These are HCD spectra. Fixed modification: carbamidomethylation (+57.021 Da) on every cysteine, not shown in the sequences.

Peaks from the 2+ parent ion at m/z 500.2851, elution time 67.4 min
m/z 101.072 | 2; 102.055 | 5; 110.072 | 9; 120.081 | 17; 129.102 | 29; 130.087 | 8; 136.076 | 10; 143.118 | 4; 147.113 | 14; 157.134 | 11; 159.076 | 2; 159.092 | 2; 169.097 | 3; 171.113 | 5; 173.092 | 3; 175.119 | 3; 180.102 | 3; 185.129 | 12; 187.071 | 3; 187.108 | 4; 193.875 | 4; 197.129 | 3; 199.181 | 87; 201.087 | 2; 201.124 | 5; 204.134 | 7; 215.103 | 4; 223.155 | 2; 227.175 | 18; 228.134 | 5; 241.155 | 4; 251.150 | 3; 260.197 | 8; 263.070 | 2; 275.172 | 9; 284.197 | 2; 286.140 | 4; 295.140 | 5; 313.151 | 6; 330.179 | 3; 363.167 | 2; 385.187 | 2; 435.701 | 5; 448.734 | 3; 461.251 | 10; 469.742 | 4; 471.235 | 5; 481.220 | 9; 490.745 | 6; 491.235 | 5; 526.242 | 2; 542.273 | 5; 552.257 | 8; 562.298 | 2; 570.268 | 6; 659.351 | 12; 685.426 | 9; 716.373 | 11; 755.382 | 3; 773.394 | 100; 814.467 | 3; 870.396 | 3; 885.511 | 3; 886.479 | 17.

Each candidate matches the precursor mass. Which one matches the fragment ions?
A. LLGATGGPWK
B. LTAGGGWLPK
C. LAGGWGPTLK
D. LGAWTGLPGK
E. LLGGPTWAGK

E

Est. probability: 99%
Peak identities:
- 773.394: y(8)
- 199.181: a(2)
- 129.102: y(1)-H2O
- 227.175: b(2)
- 886.479: y(9)
- 147.113: y(1)
- 659.351: y(6)
- 716.373: y(7)
- 461.251: y(4)
- 275.172: y(3)
- 130.087: y(1)-NH3
- 204.134: y(2)
- 313.151: internal-GGPT
- 228.134: internal-LGG
- 171.113: internal-LG
- 143.118: internal-LG-CO
- 187.108: y(2)-NH3
- 755.382: y(8)-H2O
- 330.179: y(6)++
- 159.092: immonium W
- 562.298: y(5)
- 284.197: b(3)
- 385.187: internal-PTW